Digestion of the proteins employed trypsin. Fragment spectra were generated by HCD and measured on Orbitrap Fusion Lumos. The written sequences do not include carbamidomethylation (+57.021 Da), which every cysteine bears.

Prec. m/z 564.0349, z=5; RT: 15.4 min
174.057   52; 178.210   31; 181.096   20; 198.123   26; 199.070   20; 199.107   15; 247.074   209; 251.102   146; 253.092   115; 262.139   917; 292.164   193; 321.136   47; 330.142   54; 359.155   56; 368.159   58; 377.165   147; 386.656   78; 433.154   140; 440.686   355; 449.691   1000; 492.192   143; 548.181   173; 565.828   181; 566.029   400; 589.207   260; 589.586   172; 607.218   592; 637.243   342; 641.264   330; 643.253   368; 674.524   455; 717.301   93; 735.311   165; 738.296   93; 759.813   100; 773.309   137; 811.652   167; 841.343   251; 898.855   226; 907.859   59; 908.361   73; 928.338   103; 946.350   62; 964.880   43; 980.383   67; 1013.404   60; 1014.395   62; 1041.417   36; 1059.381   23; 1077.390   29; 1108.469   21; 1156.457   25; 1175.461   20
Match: unknown
Measured neutral mass: 2815.138 Da